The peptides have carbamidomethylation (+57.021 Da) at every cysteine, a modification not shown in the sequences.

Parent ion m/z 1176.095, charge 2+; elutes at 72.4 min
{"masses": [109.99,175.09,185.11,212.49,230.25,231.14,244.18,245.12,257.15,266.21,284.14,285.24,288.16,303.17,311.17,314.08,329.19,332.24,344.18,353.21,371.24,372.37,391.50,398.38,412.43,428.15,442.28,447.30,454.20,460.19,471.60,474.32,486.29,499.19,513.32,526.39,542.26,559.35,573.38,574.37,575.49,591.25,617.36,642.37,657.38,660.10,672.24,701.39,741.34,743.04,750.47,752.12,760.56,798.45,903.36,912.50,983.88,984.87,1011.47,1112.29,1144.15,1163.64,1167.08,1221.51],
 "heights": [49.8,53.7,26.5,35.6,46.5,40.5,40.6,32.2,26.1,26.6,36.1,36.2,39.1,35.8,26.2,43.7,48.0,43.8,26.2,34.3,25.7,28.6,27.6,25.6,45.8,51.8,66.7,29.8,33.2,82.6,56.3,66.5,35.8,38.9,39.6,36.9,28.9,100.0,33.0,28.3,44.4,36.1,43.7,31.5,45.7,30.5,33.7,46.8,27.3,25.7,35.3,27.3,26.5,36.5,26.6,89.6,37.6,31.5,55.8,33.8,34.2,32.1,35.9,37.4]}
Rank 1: MVTQVISTVNDPYSDQVVIDK
Match confidence: 99%
Next best: none
Calculated monoisotopic mass: 2350.1726 Da | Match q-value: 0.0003 | Neutral mass: 2350.175 Da | Order not fixed by the main ion series: M1-T3, I6-D11, P12-Y13, S14-D15, V18-K21
Identified fragments: [(332.24, "b3"), (442.28, "b4-H2O"), (460.19, "b4"), (474.32, "y4"), (542.26, "b5-NH3"), (559.35, "b5"), (573.38, "y5"), (701.39, "y6"), (741.34, "b7-H2O"), (903.36, "y8"), (1163.64, "y10"), (1167.08, "p-H2O 2+")]

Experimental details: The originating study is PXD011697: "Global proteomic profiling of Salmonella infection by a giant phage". The sample was taken from Salmonella phage SPN3US. The sample: material: cells; medium: M9CA medium with glucose. The digesting enzyme was trypsin. Instrument = Orbitrap Fusion Lumos. Expect fragment mass errors of up to 0.5 m/z.